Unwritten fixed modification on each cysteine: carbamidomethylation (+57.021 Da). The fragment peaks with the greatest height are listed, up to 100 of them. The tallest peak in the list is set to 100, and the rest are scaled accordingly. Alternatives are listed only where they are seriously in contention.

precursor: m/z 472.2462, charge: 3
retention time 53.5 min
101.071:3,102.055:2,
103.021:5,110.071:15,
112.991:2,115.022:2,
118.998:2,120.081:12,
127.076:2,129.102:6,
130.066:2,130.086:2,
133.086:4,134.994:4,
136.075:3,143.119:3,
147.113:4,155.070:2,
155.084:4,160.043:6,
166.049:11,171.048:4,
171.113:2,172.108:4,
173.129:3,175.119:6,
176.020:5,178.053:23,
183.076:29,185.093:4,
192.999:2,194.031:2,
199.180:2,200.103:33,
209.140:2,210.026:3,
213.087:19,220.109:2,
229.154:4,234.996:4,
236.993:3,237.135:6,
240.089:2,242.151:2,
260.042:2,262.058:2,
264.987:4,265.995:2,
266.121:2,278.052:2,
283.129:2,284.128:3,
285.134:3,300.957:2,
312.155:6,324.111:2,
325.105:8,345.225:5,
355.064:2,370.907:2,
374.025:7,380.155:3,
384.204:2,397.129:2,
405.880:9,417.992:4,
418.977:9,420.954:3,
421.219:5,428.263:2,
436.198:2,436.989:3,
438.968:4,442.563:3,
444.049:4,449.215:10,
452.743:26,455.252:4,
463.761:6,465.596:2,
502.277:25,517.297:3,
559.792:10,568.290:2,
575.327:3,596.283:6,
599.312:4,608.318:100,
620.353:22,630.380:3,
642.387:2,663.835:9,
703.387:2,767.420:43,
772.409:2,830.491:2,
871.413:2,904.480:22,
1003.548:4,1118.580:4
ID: AQPDVHFFQGLR
Confidence: 99%
PTMs: none | Chemical formula: C65H95N19O17 | Theoretical neutral mass: 1413.7153 Da | Precursor mass error: +1.0 ppm | Share of listed intensity explained: 65% | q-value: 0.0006 | Source protein: Epidermal growth factor receptor kinase substrate 8-like protein 1 (EPS8L1, Q8TE68) | Protein positions: 130-141 | Measured neutral mass: 1413.717 Da | Order taken from the database: A1-Q2, F8-Q9, G10-L11
Peak annotations: 101.07: imm. Q, 110.07: imm. H, 120.08: imm. F, 143.12: internal GL-CO, 171.11: internal GL, 172.11: a2, 175.12: y1, 183.08: b2-NH3, 185.09: internal PD-CO, 200.10: b2, 209.14: internal VH-CO, 213.09: internal PD, 237.14: internal VH, 285.13: internal HF, 312.16: internal PDV, 345.23: y3, 384.20: internal VHF, 405.88: y10+++, 449.22: internal PDVH, 452.74: y7++, 502.28: y8++, 559.79: y9++, 596.28: internal PDVHF, 599.31: y10-H2O++, 608.32: y10++, 620.35: y5, 663.84: y11-NH3++, 767.42: y6, 904.48: y7, 1003.55: y8, 1118.58: y9

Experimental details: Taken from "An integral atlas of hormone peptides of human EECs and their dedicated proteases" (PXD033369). Sampled organism(s): Homo sapiens. Lysates: urea lysis, methanol/chloroform peptide extraction; supernatants acidified. Reduction/alkylation, Oasis HLB SPE. Nano-LC C18 (Poroshell 50 cm), 95 min gradient, Orbitrap Exploris 480 DDA, stepped HCD. The sample: genotype: CPE knockout. Digestion was done with trypsin. The peptides were measured on Orbitrap Exploris 480.